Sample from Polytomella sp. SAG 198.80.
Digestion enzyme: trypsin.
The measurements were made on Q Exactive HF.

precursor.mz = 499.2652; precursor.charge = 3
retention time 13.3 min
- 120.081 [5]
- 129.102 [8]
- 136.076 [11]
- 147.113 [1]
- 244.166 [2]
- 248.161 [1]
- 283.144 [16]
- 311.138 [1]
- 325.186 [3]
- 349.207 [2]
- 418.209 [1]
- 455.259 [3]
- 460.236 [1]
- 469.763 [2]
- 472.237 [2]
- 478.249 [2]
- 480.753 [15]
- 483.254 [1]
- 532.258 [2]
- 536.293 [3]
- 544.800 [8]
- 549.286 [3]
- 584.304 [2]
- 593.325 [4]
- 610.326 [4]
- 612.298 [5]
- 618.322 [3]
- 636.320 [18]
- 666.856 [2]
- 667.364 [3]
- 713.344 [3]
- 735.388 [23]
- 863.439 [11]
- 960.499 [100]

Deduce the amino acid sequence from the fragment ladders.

The precursor appears at m/z 499.2652 with charge 3+; its neutral mass is 1494.774 Da.

The y ladder begins at 19.018 (water plus a proton) and is read from the C-terminus:
y1 147.113: +128.095 = K
y2 248.161: +101.048 = T
y3 349.207: +101.046 = T
y4 478.249: +129.042 = E
y5 549.286: +71.037 = A
y6 636.320: +87.034 = S
y7 735.388: +99.068 = V
y8 863.439: +128.051 = Q
y9 960.499: +97.060 = P
From the last y ion to the whole peptide (MH+): 535.28 = an unresolved gap

b ions, from the N-terminus, starting at a proton (1.007):
b2 311.138: +310.131 = a gap, perhaps F + Y
b4 536.293: +225.155 = a gap, perhaps K + P

Combined: [310.131][225.155]PQVSAETTK. These steps give only the mass of each gap.

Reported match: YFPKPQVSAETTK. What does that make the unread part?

YF weighs 310.132, for the gap of 310.131.
PK weighs 225.148, for the gap of 225.155.
Whole peptide: calculated 1494.772 Da, measured 1494.774.

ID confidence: firm
Identified fragments:
| m/z | ion |
|---|---|
| 960.499 | y9 |
| 735.388 | y7 |
| 636.320 | y6 |
| 283.144 | a2 |
| 480.753 | y9(2+) |
| 863.439 | y8 |
| 136.076 | immonium Y |
| 129.102 | y1-H2O |
| 544.800 | y10(2+) |
| 612.298 | internal PQVSAE |
| 120.081 | immonium F |
| 593.325 | y11(2+) |
| 549.286 | y5 |
| 325.186 | internal PQV |
| 536.293 | b4 |
| 472.237 | y9-NH3(2+) |
| 349.207 | y3 |
| 478.249 | y4 |
| 666.856 | y12(2+) |
| 532.258 | y5-NH3 |
| 248.161 | y2 |
| 460.236 | y4-H2O |
| 483.254 | internal PQVSA |
| 147.113 | y1 |
| 311.138 | b2 |